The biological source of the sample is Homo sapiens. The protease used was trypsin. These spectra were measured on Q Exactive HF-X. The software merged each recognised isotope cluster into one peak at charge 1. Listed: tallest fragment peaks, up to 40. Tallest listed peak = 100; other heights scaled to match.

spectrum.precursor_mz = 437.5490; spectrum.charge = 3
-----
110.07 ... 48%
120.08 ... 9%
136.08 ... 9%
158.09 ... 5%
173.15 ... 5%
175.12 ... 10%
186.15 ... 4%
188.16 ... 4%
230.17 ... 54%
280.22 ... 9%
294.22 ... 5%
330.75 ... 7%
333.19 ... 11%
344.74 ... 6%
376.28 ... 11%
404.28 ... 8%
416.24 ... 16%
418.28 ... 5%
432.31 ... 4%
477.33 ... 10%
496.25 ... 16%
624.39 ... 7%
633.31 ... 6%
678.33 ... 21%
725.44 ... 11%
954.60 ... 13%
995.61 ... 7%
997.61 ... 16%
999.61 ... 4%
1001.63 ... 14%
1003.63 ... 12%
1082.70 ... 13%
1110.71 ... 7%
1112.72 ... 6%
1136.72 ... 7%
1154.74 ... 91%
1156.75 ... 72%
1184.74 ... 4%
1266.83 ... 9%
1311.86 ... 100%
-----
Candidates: {"(+229.16)-ADFDHYTGR": "99%"}
PTMs: a TMT 6/10/11-plex tag on the N-terminus
Chemical formula: C55[13C]4H84N15[15N]O18
Bond coverage: 5 of 8
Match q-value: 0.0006
Observed mass: 1309.625 Da
Annotation:
- 110.07: imm. H
- 120.08: imm. F
- 136.08: imm. Y
- 158.09: y1-NH3
- 175.12: y1
- 230.17: tag ion
- 333.19: y3
- 416.24: b2
- 496.25: y4
- 633.31: y5
- 678.33: b4